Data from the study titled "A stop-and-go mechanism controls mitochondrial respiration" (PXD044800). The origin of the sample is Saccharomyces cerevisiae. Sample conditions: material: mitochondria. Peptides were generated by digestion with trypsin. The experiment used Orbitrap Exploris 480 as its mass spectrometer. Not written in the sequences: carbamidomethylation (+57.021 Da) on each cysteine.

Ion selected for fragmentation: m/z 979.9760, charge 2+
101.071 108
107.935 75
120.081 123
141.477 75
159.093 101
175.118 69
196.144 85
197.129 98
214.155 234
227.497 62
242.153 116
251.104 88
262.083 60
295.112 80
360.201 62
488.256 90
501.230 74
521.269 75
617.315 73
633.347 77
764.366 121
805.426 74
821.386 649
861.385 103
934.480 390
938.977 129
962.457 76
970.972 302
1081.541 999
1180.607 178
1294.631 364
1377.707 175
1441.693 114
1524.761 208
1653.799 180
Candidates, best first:
* QIEFM(+15.99)NVFLGFEQANR: 99%
Calculated mass: 1957.9356 Da | Error: +0.9 ppm | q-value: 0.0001 | From protein: Altered inheritance rate of mitochondria protein 25 (AIM25, P47140) | Location: 86-101 | Observed mass: 1957.937 Da | Order not shown by the fragments: Q1-I2, E3-F4, F11-E12, A14-N15
Interpreted peaks:
ion	m/z
a1	101.07
immonium F	120.08
y1	175.12
a2	214.16
b2	242.15
internal M(+15.99)N	262.08
internal FM(+15.99)	295.11
y3	360.20
y4	488.26
b4-NH3	501.23
y6	764.37
y7	821.39
b7-NH3	861.39
y8	934.48
p-H2O++	970.97
y9	1081.54
y10	1180.61
y11	1294.63
y12	1441.69
y13-CH4SO	1524.76
y14-CH4SO	1653.80